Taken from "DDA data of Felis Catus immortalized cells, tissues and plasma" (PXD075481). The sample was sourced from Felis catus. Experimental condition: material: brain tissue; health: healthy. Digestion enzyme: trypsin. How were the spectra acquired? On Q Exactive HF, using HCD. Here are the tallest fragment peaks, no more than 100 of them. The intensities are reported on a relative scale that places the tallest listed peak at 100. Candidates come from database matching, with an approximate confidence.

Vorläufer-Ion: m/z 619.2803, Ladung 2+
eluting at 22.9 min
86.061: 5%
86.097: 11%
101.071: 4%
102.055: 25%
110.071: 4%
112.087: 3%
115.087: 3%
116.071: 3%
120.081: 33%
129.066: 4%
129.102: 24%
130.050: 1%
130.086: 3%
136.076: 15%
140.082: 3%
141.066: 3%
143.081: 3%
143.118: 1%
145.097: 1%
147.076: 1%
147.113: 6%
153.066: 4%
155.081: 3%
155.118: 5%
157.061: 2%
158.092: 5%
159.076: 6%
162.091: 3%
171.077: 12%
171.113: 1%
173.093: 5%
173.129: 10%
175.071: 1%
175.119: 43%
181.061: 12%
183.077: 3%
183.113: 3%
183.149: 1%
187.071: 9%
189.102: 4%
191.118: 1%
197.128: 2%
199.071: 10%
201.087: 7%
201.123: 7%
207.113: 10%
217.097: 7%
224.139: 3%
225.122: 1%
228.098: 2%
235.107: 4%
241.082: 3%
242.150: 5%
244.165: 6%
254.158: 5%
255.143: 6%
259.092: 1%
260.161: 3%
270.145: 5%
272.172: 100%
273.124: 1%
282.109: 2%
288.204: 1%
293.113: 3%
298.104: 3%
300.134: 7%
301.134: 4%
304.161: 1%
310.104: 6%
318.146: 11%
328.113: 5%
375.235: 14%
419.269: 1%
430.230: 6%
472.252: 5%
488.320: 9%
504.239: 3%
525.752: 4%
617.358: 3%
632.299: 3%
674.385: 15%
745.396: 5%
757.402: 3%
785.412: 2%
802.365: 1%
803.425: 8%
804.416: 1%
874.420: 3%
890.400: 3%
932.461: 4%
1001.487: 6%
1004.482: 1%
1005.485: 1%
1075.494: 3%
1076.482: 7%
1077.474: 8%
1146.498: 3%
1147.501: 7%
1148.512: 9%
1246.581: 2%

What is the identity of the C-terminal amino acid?
Arginine (R).

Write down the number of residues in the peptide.
10 residues long.

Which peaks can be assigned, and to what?
175.119,y1 +R
304.161,y2 +E
504.239,y4 +AE
632.299,y5 +Q
874.420,y7 +EL
201.087,b2 +EA
158.092,y1-NH3
183.077,b2-H2O
102.055,a1
173.093,a2
86.097,immonium L/I
101.071,immonium Q
112.087,immonium R-NH3
136.076,immonium Y

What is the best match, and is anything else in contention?
EAYELQAEER, confident, 99%

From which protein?
IF rod domain-containing protein (SYNM, A0ABI7WH75), residues 260 to 269.